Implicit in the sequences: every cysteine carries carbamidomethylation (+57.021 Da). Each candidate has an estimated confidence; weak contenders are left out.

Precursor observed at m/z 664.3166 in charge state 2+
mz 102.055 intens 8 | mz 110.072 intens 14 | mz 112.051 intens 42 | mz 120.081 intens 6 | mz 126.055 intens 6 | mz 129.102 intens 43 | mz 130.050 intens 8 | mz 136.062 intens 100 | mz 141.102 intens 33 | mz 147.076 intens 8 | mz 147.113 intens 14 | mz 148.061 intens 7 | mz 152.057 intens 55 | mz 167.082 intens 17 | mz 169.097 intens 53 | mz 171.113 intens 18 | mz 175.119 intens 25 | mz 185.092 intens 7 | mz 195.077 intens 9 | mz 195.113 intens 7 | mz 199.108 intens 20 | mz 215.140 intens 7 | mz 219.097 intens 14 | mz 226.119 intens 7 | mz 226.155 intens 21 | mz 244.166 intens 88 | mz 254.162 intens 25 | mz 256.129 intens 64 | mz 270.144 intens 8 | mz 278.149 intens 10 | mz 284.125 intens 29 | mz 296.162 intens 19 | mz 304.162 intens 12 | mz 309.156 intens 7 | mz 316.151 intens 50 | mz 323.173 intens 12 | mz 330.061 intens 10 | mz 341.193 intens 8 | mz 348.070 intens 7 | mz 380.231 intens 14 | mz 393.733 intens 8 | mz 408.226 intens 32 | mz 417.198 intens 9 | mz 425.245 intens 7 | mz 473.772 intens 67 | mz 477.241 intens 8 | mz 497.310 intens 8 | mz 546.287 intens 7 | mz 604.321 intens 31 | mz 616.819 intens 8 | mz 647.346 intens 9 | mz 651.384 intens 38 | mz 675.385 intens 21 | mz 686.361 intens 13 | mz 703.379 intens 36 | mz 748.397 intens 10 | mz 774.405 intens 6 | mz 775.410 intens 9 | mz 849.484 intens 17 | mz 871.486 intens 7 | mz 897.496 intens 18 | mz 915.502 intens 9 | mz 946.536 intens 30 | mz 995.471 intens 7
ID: DS[Phospho]VPPTPGPGVPK [0.99]
PTMs: phosphorylation on S2
Elemental formula: C56H91N14O21P
Mass error: -2.6 ppm
Explained intensity: 37%
Bond coverage: 6 of 12
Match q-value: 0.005
From protein: ribose-phosphate diphosphokinase (NCU01786, Q1K4Q8)
Position in protein: 132-144
Cleavage: one end was not made by the enzyme
Order not fixed by the main ion series: D1-V3, P5-T6, P7-G8, P9-V11
Peak assignments: y2 at 244.166, y10++ at 473.772, TPG internal at 256.129, y1-H2O at 129.102, y7 at 651.384, PGPGV internal at 408.226, y10 at 946.536, b3-H3PO4 at 284.125, y2-H2O at 226.155, PPT internal at 296.162, y9 at 849.484, y1 at 147.113, PPT-H2O internal at 278.149, y5 at 497.310, y9++ at 425.245, PGPG internal at 309.156

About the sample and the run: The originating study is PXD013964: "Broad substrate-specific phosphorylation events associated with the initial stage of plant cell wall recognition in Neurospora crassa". This one is from Neurospora crassa. The enzyme used for digestion was trypsin. The mass spectrometer was Q Exactive.